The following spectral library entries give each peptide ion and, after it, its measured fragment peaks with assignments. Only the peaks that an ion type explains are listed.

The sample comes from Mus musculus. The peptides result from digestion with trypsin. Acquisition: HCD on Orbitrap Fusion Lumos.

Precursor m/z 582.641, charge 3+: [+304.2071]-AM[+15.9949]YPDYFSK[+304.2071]
1061.49,8.25 b6
1060.57,2.42 y6
1033.50,4.98 a6
997.50,3.38 b6-CH4SO
963.51,6.00 y5
898.43,50.44 b5
848.48,10.47 y4
834.43,20.21 b5-CH4SO
830.47,1.29 y4-H2O
686.35,68.36 b3
685.42,38.45 y3
667.41,3.30 y3-H2O
658.36,20.89 a3
622.35,15.58 b3-CH4SO
538.35,100.00 y2
523.29,67.04 b2
520.34,2.89 y2-H2O
459.29,14.62 b2-CH4SO
451.32,36.79 y1
376.25,30.03 b1
376.15,17.24 int YPD
348.26,2.16 a1
311.14,1.39 int YF
305.21,8.10 intact tag
283.14,7.21 int YF-CO
235.11,1.77 int FS
213.09,44.85 int PD
207.11,2.64 int FS-CO
185.09,5.47 int PD-CO
136.08,83.74 immonium Y
120.08,37.13 immonium F
Estimated probability: 99%

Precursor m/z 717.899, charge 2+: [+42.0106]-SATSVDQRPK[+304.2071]
1234.70,7.98 y8
1133.66,13.63 y7
1046.63,14.24 y6
947.56,19.81 y5
930.54,15.94 y5-NH3
887.42,39.85 b8
859.42,9.69 a8
832.53,27.83 y4
708.89,39.45 precursor-H2O++
687.45,13.08 y3-NH3
653.38,13.05 y9++
567.33,10.43 y7++
548.37,100.00 y2
474.28,9.39 y5++
470.22,14.52 b5-H2O
451.32,11.37 y1
389.17,11.45 b4
371.16,52.41 b4-H2O
305.21,18.18 intact tag
302.13,19.27 b3
284.12,14.35 b3-H2O
183.08,22.56 b2-H2O
Estimated probability: 99%

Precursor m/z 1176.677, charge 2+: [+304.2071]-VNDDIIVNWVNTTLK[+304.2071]
1373.73,9.67 b9
1279.74,17.57 y8
1187.66,26.74 b8
1073.62,36.70 b7
979.62,23.00 y6
974.55,61.31 b6
880.55,26.47 y5
861.47,74.51 b5
833.47,13.69 a5
766.50,18.35 y4
748.38,100.00 b4
665.46,19.15 y3
633.35,15.65 b3
564.41,21.04 y2
518.32,10.38 b2
451.32,55.35 y1
404.28,36.31 b1
376.29,15.89 a1
305.22,17.81 intact tag
159.09,6.97 immonium W
Estimated probability: 99%

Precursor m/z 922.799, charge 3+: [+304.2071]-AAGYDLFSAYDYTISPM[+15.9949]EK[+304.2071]
1129.58,7.13 b8
1042.55,12.41 b7
911.48,22.38 y5
895.48,58.25 b6
847.49,30.98 y5-CH4SO
824.45,31.23 y4
782.40,100.00 b5
760.45,50.15 y4-CH4SO
727.40,7.54 y3
667.37,11.39 b4
663.40,9.24 y3-CH4SO
580.36,16.87 y2
562.35,8.47 y2-H2O
504.31,10.92 b3
451.32,59.42 y1
447.29,15.52 b2
412.73,18.87 y4++
407.16,8.18 int AGYD
380.73,9.14 y4-CH4SO++
376.25,22.07 b1
348.26,13.35 a1
305.21,14.20 intact tag
279.10,6.29 int YD
251.10,6.66 int YD-CO
245.10,7.58 int PM[+15.9949]
159.08,6.41 int SA
136.08,40.45 immonium Y
120.08,39.14 immonium F
Estimated probability: 99%

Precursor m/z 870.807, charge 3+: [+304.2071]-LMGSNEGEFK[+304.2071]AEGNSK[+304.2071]
1122.54,24.74 b8
1097.06,23.31 y15++
909.50,42.42 y6
886.98,26.39 b11++
851.46,29.97 b10++
838.46,24.72 y5
709.42,70.37 y4
549.34,36.35 b2
538.35,24.66 y2
451.32,42.27 y1
418.30,100.00 b1
390.31,46.25 a1
305.21,90.32 intact tag
Estimated probability: 99%